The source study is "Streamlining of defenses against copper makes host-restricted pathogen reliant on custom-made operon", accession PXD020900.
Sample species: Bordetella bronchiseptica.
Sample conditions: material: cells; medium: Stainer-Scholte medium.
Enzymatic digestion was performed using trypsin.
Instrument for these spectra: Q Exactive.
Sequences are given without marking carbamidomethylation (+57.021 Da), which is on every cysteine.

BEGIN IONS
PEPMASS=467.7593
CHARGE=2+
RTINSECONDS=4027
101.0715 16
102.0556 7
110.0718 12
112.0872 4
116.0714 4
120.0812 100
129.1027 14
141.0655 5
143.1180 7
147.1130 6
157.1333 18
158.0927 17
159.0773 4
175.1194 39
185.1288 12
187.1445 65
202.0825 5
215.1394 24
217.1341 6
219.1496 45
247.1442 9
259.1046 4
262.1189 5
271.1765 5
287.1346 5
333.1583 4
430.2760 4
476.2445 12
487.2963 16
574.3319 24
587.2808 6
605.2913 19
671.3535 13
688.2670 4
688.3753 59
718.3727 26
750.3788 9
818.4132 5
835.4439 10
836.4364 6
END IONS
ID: VFNSGAAIR
Est. probability: 99%
PTMs: none | Molecular formula: C41H67N13O12 | Error: +0.9 ppm | Matched intensity: 61% | Bond coverage: 6 of 8 | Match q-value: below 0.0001 | Neutral mass: 933.504 Da
Fragment assignments:
175.1194: y1 +R
430.2760: y4 +AAI
487.2963: y5 +G
574.3319: y6 +S
688.3753: y7 +N
835.4439: y8 +F
247.1442: b2 +VF
158.0927: y1-17
271.1765: y2-17
671.3535: y7-17
818.4132: y8-17
219.1496: a2
157.1333: internal AI-28
185.1288: internal AI
202.0825: internal NS
259.1046: internal NSG
262.1189: internal FN
287.1346: internal SGAA
112.0872: immonium R-17
120.0812: immonium F